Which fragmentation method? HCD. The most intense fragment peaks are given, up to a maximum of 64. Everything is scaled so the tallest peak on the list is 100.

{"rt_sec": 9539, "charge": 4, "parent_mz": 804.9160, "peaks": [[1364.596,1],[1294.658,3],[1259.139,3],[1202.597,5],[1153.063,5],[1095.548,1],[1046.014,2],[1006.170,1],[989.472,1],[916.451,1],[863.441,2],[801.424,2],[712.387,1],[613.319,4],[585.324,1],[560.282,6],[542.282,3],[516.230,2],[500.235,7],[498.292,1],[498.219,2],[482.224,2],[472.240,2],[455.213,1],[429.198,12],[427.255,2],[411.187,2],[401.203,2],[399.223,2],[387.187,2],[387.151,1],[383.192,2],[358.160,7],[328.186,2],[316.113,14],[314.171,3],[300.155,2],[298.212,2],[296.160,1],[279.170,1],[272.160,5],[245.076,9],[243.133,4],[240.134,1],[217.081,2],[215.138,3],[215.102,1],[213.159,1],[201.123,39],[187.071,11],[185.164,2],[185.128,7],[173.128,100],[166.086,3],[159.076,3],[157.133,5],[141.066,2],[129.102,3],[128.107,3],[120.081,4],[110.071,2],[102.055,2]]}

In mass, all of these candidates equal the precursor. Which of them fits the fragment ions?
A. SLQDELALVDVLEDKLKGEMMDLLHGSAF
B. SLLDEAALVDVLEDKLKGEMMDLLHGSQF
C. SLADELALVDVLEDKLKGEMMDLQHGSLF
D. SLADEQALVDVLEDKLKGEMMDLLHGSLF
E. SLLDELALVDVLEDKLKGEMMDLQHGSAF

Answer C: SLADELALVDVLEDKLKGEMMDLQHGSLF. Tally of matched b and y ions: 3 for A, 14 for B, 19 for C, 8 for D and 3 for E.

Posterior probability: 99%
Ion assignments:
m/z 102.06: E immonium
m/z 110.07: H immonium
m/z 120.08: F immonium
m/z 157.13: internal LA-CO
m/z 159.08: internal AD-CO
m/z 166.09: y1
m/z 173.13: a2
m/z 185.13: internal LA
m/z 185.16: internal LV-CO
m/z 187.07: internal AD
m/z 201.12: b2
m/z 213.16: internal LV
m/z 215.10: internal VD
m/z 215.14: internal EL-CO
m/z 217.08: internal DE-CO
m/z 243.13: internal EL
m/z 245.08: internal DE
m/z 272.16: b3
m/z 279.17: y2
m/z 296.16: internal ELA-H2O
m/z 298.21: internal LAL
m/z 300.16: internal LAD
m/z 314.17: internal ELA
m/z 316.11: internal ADE
m/z 328.19: internal LVD
m/z 358.16: internal DEL
m/z 387.19: b4
m/z 399.22: internal ALVD
m/z 427.26: internal ELAL
m/z 429.20: internal LADE
m/z 498.22: b5-H2O
m/z 516.23: b5
m/z 560.28: y5
m/z 801.42: y7
m/z 863.44: y23^3
m/z 916.45: y8
m/z 989.47: y17^2
m/z 1006.17: y27^3
m/z 1046.01: y18^2
m/z 1095.55: y19^2
m/z 1153.06: y20^2
m/z 1202.60: y21^2
m/z 1259.14: y22^2
m/z 1294.66: y23^2
m/z 1364.60: y12